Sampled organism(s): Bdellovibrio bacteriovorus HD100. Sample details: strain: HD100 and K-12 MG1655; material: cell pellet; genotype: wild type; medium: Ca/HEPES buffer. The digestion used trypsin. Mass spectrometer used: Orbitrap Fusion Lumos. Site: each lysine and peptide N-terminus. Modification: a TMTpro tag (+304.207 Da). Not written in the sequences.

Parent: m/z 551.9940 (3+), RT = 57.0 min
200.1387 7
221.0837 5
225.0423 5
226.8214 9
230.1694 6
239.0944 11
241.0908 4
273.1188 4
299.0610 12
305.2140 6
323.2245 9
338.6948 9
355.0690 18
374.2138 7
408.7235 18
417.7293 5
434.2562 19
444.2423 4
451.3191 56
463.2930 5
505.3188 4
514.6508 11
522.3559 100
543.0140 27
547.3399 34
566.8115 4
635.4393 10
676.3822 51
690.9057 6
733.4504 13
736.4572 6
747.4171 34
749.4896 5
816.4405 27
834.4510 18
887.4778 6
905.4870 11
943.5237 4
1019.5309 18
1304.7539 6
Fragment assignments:
- y1, 451.32
- y2, 522.36
- y3, 635.44
- y4, 749.49
- b1, 434.26
- b2, 547.34
- b3, 676.38
- b4, 747.42
- b5, 834.45
- b6, 905.49
- b7, 1019.53
- b5-H2O, 816.44
- b6-H2O, 887.48
- int(SAN), 273.12
- whole tag, 305.21
First choice: ELEASANIAK [secure, 99%]
Mods: only the fixed ones; Precursor mass error: +0.4 ppm; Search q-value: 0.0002; Protein: 7-cyano-7-deazaguanine synthase (queC, Q6MKZ5); Protein positions: 47-56; Observed mass: 1652.960 Da